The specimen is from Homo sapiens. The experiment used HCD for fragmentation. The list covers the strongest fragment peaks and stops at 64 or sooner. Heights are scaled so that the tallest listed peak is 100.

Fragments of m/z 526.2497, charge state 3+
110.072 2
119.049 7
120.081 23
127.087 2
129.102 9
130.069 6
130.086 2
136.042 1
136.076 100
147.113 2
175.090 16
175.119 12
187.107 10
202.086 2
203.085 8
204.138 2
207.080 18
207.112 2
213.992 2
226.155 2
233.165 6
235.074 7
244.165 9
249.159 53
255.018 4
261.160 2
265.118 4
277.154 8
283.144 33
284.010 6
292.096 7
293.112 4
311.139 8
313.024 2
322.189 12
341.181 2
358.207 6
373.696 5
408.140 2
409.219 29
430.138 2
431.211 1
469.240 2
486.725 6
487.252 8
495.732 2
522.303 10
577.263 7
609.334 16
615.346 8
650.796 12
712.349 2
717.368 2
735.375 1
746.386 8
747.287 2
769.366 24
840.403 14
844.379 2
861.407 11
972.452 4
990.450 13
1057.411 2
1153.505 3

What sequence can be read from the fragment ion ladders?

A neutral mass of 1575.727 Da follows from the precursor at m/z 526.2497 with charge 3+.

Beginning at water plus a proton (19.018), read the y ions from the C-terminus:
y1 147.113: +128.095 = K
y2 244.165: +97.052 = P
y3 358.207: +114.042 = N
y4 487.252: +129.045 = E
y5 615.346: +128.094 = K
y6 746.386: +131.040 = M
y7 861.407: +115.021 = D
y8 990.450: +129.043 = E
Difference between MH+ and the last y ion: 586.28 = a gap (residues unknown)

These singly charged ions give only part of the sequence: [gap 586.28]EDMKENPK.

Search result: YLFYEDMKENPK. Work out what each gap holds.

Gap 586.28 -> YLFY (586.279)
Whole peptide: calculated 1575.728 Da, measured 1575.727.

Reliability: 0.99
Peaks accounted for: {"y1+": 147.11, "y2+": 244.17, "y3+": 358.21, "y4+": 487.25, "y5+": 615.35, "y6+": 746.39, "y6++": 373.70, "y7+": 861.41, "y7++": 431.21, "y8+": 990.45, "y8++": 495.73, "y9++": 577.26, "y10++": 650.80, "b2+": 277.15, "y1-H2O+": 129.10, "y1-NH3+": 130.09, "y2-H2O+": 226.16, "y3-NH3+": 341.18, "y4-H2O+": 469.24, "y7-NH3+": 844.38, "y8-H2O+": 972.45, "y8-H2O++": 486.73, "a2+": 249.16, "int(LF-CO)": 233.17, "int(LF)": 261.16, "int(YE-CO)": 265.12, "int(FY-CO)": 283.14, "int(YE)": 293.11, "int(FY)": 311.14, "int(YED)": 408.14, "imm F": 120.08, "imm Y": 136.08}